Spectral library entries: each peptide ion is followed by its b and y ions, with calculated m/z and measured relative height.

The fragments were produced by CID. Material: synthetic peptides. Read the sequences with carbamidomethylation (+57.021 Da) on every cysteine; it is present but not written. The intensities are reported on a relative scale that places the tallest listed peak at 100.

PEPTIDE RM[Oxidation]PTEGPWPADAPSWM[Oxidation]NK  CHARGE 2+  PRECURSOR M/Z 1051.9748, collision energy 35
408.1911 [1] [y3]
594.2704 [3] [y4]
631.2868 [18] [b5]
681.3025 [3] [y5]
688.3083 [1] [b6]
778.3552 [19] [y6]
785.3610 [27] [b7]
849.3923 [100] [y7]
851.8801 [6] [y15++]
900.4065 [1] [y16++]
964.4193 [6] [y8]
971.4404 [22] [b8]
973.9242 [3] [y17++]
978.9220 [6] [b17++]
1035.4564 [4] [y9]
1068.4932 [6] [b9]
1132.5092 [25] [y10]
1139.5303 [4] [b10]
1254.5571 [88] [b11]
1325.5942 [21] [b12]
1415.6412 [3] [y12]
1472.6627 [18] [y13]
1509.6791 [3] [b14]
1601.7053 [1] [y14]
1695.7584 [4] [b15]
1799.8058 [3] [y16]

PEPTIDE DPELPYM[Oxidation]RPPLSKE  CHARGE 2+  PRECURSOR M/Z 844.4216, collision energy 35
342.1296 [7] [b3]
363.1874 [1] [y3]
455.2137 [5] [b4]
552.2664 [1] [b5]
568.7921 [1] [y9++]
573.3243 [1] [y5]
617.3184 [9] [y10++]
663.3315 [2] [b11++]
670.3770 [6] [y6]
673.8605 [21] [y11++]
706.8476 [4] [b12++]
715.3297 [1] [b6]
738.3818 [7] [y12++]
770.8951 [8] [b13++]
786.9081 [100] [y13++]
826.4781 [18] [y7]
973.5135 [3] [y8]
1018.4662 [7] [b8]
1136.5769 [2] [y9]
1212.5718 [1] [b10]
1233.6296 [27] [y10]
1325.6559 [3] [b11]
1346.7137 [1] [y11]
1412.6879 [1] [b12]

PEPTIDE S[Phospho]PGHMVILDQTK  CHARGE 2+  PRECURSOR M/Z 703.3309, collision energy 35
248.1605 [2] [y2]
322.0799 [1] [b3]
345.1275 [2] [b6++]
359.2107 [5] [y6++]
376.2191 [8] [y3]
401.6695 [3] [b7++]
458.2115 [3] [b8++]
459.1388 [4] [b4]
474.2652 [2] [y8++]
491.2460 [12] [y4]
515.7250 [50] [b9++]
542.7946 [100] [y9++]
571.3054 [24] [y10++]
590.1793 [5] [b5]
604.3301 [10] [y5]
619.8317 [89] [y11++]
630.2781 [3] [b11++]
689.2477 [8] [b6]
717.4141 [13] [y6]
802.3317 [4] [b7]
816.4825 [15] [y7]
915.4158 [3] [b8]
947.5230 [16] [y8]
1030.4427 [5] [b9]
1084.5819 [7] [y9]
1158.5013 [2] [b10]
1259.5490 [2] [b11]

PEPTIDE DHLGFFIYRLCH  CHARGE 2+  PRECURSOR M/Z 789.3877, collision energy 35
253.0931 [19] [b2]
316.1074 [5] [y2]
366.1772 [22] [b3]
423.1987 [8] [b4]
429.1915 [5] [y3]
504.7578 [2] [y7++]
570.2671 [18] [b5]
575.2957 [3] [b9++]
578.2921 [2] [y8++]
585.2926 [14] [y4]
606.8028 [2] [y9++]
631.8376 [3] [b10++]
663.3448 [29] [y10++]
711.8530 [25] [b11++]
717.3355 [21] [b6]
731.8743 [100] [y11++]
748.3559 [38] [y5]
830.4196 [18] [b7]
861.4399 [29] [y6]
993.4828 [11] [b8]
1008.5084 [47] [y7]
1149.5840 [10] [b9]
1155.5768 [16] [y8]
1212.5983 [63] [y9]
1262.6681 [15] [b10]
1325.6824 [27] [y10]
1422.6987 [22] [b11]

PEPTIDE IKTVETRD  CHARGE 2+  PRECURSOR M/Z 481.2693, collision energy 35
242.1863 [30] [b2]
290.1459 [4] [y2]
343.2340 [5] [b3]
391.1936 [13] [y3]
414.7505 [17] [b7++]
424.7273 [27] [y7++]
442.3024 [4] [b4]
520.2361 [11] [y4]
571.3450 [5] [b5]
619.3046 [19] [y5]
720.3522 [100] [y6]

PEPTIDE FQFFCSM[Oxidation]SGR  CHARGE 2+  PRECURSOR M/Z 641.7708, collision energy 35
232.1404 [1] [y2]
276.1343 [41] [b2]
277.1236 [5] [y5++]
319.1725 [5] [y3]
423.2027 [19] [b3]
430.6731 [1] [y7++]
466.2079 [4] [y4]
504.2073 [10] [y8++]
553.2399 [18] [y5]
568.2366 [6] [y9++]
570.2711 [6] [b4]
713.2705 [33] [y6]
730.3018 [4] [b5]
817.3338 [1] [b6]
860.3389 [47] [y7]
964.3692 [3] [b7]
1007.4073 [100] [y8]
1051.4012 [1] [b8]
1108.4226 [2] [b9]

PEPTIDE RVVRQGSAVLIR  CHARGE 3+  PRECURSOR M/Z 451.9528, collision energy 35
175.1190 [34] [y1]
250.6814 [2] [y4++]
256.1768 [25] [b2]
288.2030 [9] [y2]
320.2061 [5] [b5++]
348.7168 [5] [b6++]
355.2452 [11] [b3]
358.2267 [3] [y7++]
392.2328 [4] [b7++]
401.2871 [29] [y3]
427.7514 [9] [b8++]
477.2856 [33] [b9++]
500.3555 [30] [y4]
511.3463 [9] [b4]
533.8276 [100] [b10++]
549.8408 [22] [y10++]
571.3926 [22] [y5]
590.3697 [58] [b11++]
599.3749 [63] [y11++]
639.4049 [9] [b5]
658.4246 [10] [y6]
715.4461 [13] [y7]
843.5047 [12] [y8]
1066.6479 [2] [b10]

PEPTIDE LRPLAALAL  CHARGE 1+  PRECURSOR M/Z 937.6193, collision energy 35
270.1924 [2] [b2]
367.2452 [1] [b3]
480.3293 [4] [b4]
551.3664 [6] [b5]
622.4035 [7] [b6]
668.4341 [4] [y7]
735.4875 [11] [b7]
806.5247 [29] [b8]
824.5353 [100] [y8]

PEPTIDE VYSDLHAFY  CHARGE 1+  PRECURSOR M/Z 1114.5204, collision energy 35
465.1980 [1] [b4]
537.2456 [11] [y4]
578.2820 [2] [b5]
650.3297 [6] [y5]
715.3409 [36] [b6]
765.3566 [2] [y6]
786.3781 [90] [b7]
852.3887 [6] [y7]
933.4465 [100] [b8]

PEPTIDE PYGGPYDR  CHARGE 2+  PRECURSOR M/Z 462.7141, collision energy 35
175.1190 [4] [y1]
261.1234 [21] [b2]
318.1448 [6] [b3]
375.1663 [5] [b4]
414.1878 [4] [y7++]
453.2092 [11] [y3]
550.2620 [8] [y4]
607.2834 [9] [y5]
664.3049 [100] [y6]
750.3093 [5] [b7]
827.3682 [18] [y7]

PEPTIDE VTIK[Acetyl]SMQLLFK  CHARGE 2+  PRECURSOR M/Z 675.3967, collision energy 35
201.1234 [1] [b2]
294.1812 [22] [y2]
314.2074 [2] [b3]
407.2653 [15] [y3]
472.2677 [1] [b8++]
484.3130 [19] [b4]
518.7966 [6] [y8++]
520.3494 [15] [y4]
528.8098 [2] [b9++]
571.3450 [5] [b5]
575.3386 [100] [y9++]
602.3439 [2] [b10++]
625.8625 [19] [y10++]
648.4079 [16] [y5]
702.3855 [3] [b6]
779.4484 [16] [y6]
830.4440 [8] [b7]
866.4804 [81] [y7]
943.5281 [13] [b8]
1036.5859 [44] [y8]
1056.6122 [26] [b9]
1149.6700 [13] [y9]
1203.6805 [14] [b10]